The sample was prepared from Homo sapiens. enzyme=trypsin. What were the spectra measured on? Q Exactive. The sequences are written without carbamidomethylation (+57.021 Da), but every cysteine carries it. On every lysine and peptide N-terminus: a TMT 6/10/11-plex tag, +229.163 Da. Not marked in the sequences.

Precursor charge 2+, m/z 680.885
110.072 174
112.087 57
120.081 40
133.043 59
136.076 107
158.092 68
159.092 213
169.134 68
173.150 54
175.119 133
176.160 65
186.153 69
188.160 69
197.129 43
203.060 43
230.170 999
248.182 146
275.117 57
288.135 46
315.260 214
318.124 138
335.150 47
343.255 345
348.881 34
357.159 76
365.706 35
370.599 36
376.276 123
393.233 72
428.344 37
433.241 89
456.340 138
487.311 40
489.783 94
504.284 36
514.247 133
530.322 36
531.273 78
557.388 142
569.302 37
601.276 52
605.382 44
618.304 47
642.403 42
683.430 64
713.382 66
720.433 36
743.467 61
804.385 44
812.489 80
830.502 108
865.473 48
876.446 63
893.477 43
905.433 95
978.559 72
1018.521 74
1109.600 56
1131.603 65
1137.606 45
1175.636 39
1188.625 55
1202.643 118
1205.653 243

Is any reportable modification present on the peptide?
No modification to report.

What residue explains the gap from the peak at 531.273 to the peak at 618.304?
It works out to 87.031, which fits serine (S) (residue mass 87.032).

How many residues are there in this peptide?
Its length is 9 residues.

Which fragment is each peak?
y1 (175.119), y2 (335.150), y4 (531.273), y5 (618.304), y6 (804.385), y7 (905.433), y8 (1018.521), b1 (343.255), b2 (456.340), b3 (557.388), b4 (743.467), b5 (830.502), y1-NH3 (158.092), y2-NH3 (318.124), y4-NH3 (514.247), y5-NH3 (601.276), b5-H2O (812.489), a1 (315.260), a2 (428.344), int. PVC (357.159), imm R-NH3 (112.087), imm C(cam) (133.043), imm W (159.092), cleaved tag (230.170)

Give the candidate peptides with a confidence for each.
1) LITWSPVCR, almost certain, 99%

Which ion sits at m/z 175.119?
The peak at m/z 175.119 belongs to y1, i.e. the last residue (R), charge 1+.

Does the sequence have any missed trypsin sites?
None were missed.

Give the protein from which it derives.
Glutathione peroxidase 1 (GPX1, P07203), residues 149 to 157.